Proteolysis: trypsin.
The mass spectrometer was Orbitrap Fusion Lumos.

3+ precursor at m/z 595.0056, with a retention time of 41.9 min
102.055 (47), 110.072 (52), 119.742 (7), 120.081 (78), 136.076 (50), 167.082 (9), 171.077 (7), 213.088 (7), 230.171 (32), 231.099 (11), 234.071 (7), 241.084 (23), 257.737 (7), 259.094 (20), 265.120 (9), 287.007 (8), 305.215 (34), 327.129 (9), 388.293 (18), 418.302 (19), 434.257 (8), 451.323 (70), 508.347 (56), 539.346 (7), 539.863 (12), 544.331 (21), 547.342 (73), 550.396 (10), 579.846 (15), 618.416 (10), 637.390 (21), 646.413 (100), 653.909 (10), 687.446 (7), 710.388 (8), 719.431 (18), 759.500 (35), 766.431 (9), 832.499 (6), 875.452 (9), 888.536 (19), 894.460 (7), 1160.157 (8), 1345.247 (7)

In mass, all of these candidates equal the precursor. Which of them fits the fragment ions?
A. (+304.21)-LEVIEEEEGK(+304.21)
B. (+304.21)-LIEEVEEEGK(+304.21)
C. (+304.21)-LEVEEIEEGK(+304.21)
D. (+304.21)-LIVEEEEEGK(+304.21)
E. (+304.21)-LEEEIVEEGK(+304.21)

Option: A; peptide: (+304.21)-LEVIEEEEGK(+304.21). Per candidate, the matched b and y ions number 9 for A, 6 for B, 7 for C, 7 for D and 6 for E.

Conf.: almost certain
Peak assignments:
mz,ion
102.055,Imm-E
231.099,EE-CO internal
241.084,EE-H2O internal
259.094,EE internal
305.215,whole tag
418.302,b(1)
451.323,y(1)
508.347,y(2)
547.342,b(2)
618.416,a(3)
637.390,y(3)
646.413,b(3)
759.500,b(4)
766.431,y(4)
888.536,b(5)